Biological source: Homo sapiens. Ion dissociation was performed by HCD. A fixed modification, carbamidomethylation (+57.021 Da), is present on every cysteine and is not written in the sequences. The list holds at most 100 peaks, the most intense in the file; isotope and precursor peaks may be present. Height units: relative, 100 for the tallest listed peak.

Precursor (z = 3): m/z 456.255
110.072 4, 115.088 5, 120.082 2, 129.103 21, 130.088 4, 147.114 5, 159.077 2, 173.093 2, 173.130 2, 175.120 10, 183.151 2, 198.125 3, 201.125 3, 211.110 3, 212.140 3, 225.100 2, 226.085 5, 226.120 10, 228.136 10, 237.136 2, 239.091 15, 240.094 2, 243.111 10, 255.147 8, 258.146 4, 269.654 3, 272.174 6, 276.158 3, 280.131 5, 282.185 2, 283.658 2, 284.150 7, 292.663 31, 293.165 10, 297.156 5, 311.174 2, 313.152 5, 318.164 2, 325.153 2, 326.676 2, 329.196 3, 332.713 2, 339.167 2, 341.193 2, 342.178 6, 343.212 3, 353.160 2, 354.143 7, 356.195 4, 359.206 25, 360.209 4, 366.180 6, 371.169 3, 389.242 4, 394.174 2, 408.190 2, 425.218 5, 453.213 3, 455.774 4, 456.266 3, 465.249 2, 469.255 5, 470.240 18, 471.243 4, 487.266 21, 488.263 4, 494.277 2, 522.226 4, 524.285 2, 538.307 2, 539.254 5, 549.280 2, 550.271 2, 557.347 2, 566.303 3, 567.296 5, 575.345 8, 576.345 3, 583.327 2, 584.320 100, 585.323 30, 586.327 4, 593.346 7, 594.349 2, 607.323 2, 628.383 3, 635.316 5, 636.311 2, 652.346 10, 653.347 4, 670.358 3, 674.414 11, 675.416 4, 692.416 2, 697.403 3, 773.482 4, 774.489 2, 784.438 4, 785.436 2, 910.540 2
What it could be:
1. VQNQLSIPQSPR [0.99]
Mods: none; Formula: C58H99N19O19; Monoisotopic mass: 1365.7365 Da; Organism: Homo sapiens
Peak labels:
m/z 175.12: y(1)
m/z 272.17: y(2)
m/z 359.21: y(3)
m/z 487.27: y(4)
m/z 584.32: y(5)
m/z 292.66: y(5)(2+)
m/z 697.40: y(6)
m/z 784.44: y(7)
m/z 228.14: b(2)
m/z 342.18: b(3)
m/z 470.24: b(4)
m/z 583.33: b(5)
m/z 670.36: b(6)
m/z 255.15: y(2)-17
m/z 341.19: y(3)-18
m/z 469.26: y(4)-18
m/z 567.30: y(5)-17
m/z 283.66: y(5)-18(2+)
m/z 284.15: y(5)-17(2+)
m/z 211.11: b(2)-17
m/z 325.15: b(3)-17
m/z 453.21: b(4)-17
m/z 566.30: b(5)-17
m/z 652.35: b(6)-18
m/z 173.13: int. LS-28
m/z 198.13: int. PQ-28
m/z 201.13: int. LS
m/z 226.12: int. PQ
m/z 243.11: int. QN
m/z 313.15: int. PQS
m/z 356.20: int. NQL
m/z 371.17: int. QNQ
m/z 293.17: y(5)(2+)+i
m/z 360.21: y(3)+i
m/z 471.24: b(4)+i
m/z 585.32: y(5)+i
m/z 586.33: y(5)+2i
m/z 653.35: b(6)-18+i
m/z 785.44: y(7)+i